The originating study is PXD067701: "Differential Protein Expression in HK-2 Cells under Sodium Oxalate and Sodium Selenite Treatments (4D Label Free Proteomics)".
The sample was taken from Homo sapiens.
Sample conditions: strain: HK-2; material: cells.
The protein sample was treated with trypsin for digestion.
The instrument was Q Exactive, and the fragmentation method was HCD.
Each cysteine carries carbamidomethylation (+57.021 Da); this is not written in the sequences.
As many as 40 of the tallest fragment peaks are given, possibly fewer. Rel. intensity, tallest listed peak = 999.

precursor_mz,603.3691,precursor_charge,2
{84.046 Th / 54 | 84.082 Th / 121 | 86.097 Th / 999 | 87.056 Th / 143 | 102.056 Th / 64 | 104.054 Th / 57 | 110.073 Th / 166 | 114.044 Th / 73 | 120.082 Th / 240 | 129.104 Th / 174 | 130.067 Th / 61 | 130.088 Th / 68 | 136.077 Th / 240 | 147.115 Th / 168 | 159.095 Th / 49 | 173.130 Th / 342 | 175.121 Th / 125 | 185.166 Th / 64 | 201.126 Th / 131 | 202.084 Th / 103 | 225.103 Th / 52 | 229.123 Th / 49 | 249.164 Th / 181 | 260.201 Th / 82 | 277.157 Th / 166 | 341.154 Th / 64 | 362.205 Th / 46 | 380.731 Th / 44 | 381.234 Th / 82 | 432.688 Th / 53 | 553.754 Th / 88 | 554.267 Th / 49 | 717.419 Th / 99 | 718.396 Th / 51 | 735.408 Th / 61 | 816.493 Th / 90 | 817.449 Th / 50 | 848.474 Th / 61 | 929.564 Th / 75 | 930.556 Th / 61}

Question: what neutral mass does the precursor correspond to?
Subtract 1.00728 from the m/z and multiply the result by 2: 1204.724 Da.

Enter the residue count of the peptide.
Number of residues: 11.

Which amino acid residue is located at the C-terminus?
K, that is, lysine.

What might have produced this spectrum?
YLLVGDSVVLK (confidence 0.99)

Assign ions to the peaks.
84.082  imm(K-17)
86.097  imm(L/I)
129.104  y1-18
130.088  y1-17
136.077  imm(Y)
147.115  y1
249.164  a2
260.201  y2
277.157  b2
717.419  y7
816.493  y8
929.564  y9

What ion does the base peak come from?
m/z: 86.097 | Ion: imm(L/I) | Description: the immonium ion of leucine or isoleucine

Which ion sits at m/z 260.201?
You are looking at y2 at m/z 260.201, which corresponds to the last 2 residues (LK), charge 1+.